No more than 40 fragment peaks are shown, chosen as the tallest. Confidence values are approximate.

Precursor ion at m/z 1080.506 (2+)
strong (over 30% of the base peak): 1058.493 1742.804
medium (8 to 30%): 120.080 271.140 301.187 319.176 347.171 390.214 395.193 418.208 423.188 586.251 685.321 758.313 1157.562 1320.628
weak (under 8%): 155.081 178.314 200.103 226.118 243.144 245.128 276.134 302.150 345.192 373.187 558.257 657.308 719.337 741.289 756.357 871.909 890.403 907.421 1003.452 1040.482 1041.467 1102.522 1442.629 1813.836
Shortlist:
1) AGAFAPN(-nh3)DIYVPAGNTGMEPGK (prob. 35%)
Measured neutral mass: 2158.997 Da
Labelled peaks: y3 at 301.187, y7 at 719.337, y9 at 890.403, y11 at 1058.493, y12 at 1157.562, y13 at 1320.628, y17 at 1742.804, y17(2+) at 871.909, y18 at 1813.836, y18(2+) at 907.421, b3 at 200.103, b4 at 347.171, b5 at 418.208, b10 at 1003.452, b11 at 1102.522, y11-H2O at 1040.482, y11-NH3 at 1041.467, a4 at 319.176, a5 at 390.214, int. PG at 155.081, int. PAG at 226.118, int. GAF at 276.134, int. PN(-nh3)DI at 423.188, int. PN(-nh3)DIY at 586.251, int. PN(-nh3)DIYV at 685.321, immonium F at 120.080

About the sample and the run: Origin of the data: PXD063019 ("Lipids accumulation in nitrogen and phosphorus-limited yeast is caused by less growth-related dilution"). The study's record names Yarrowia lipolytica and Rhodotorula toruloides. Conditions of this sample: strain: IFO0880; material: cells; method: label-free data-dependent acquisition, Orbitrap Fusion Lumos. Cleavage enzyme: trypsin. Fragmented by HCD.